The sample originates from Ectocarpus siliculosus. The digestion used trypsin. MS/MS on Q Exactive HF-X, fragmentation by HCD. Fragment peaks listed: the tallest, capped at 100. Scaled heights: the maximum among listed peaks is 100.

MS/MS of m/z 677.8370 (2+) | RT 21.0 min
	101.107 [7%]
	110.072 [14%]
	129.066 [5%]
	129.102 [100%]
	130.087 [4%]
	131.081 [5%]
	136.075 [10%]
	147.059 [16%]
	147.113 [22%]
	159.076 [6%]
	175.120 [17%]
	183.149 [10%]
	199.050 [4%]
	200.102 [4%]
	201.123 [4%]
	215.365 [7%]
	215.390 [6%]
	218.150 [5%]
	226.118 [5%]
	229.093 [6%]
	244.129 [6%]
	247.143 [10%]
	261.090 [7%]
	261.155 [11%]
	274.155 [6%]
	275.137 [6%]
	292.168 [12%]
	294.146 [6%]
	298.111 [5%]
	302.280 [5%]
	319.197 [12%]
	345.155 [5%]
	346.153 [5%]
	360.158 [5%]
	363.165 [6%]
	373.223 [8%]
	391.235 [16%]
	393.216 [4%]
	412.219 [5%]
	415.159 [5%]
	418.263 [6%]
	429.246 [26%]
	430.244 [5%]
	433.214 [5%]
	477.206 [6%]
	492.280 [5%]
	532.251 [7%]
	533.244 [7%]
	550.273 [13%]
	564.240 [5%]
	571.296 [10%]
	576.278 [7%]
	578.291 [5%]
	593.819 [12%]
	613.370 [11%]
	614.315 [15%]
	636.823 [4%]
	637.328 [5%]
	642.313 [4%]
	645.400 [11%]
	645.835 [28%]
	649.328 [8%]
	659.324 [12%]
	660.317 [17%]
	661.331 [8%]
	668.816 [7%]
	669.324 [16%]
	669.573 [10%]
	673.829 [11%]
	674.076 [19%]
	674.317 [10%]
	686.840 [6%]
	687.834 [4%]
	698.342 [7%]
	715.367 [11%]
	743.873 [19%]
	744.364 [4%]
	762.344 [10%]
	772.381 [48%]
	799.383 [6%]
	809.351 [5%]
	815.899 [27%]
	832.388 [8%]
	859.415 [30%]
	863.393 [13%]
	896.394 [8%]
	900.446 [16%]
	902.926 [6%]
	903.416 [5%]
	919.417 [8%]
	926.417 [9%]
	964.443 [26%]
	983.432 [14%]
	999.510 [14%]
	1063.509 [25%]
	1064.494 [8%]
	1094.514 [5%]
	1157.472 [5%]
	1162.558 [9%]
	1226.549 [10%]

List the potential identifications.
1) KYVTTGEM[Oxidation]PANK (confidence 99%)

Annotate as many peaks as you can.
101.107 (a1), 129.102 (y1-18), 130.087 (y1-17), 136.075 (immonium Y), 147.113 (y1), 244.129 (y2-17), 261.155 (y2), 274.155 (b2-18), 275.137 (b2-17), 292.168 (b2), 373.223 (b3-18), 391.235 (b3), 412.219 (y4-17), 429.246 (y4), 492.280 (b4), 532.251 (y10^2+), 576.278 (y5), 645.835 (prec-64^2+), 669.324 (prec-17^2+), 698.342 (y7-64), 762.344 (y7), 863.393 (y8), 900.446 (y9-64), 926.417 (b8), 964.443 (y9), 999.510 (y10-64), 1063.509 (y10), 1094.514 (b10), 1226.549 (y11)

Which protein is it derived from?
aspartate-semialdehyde dehydrogenase (Esi_0002_0158, D7FQ51), residues 178 to 189.

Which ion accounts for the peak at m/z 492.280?
The ion at m/z 492.280 is b4, corresponding to the first 4 residues (KYVT), charge 1+.

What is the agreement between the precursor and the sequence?
Theoretical m/z 677.8372; mass error -0.3 ppm.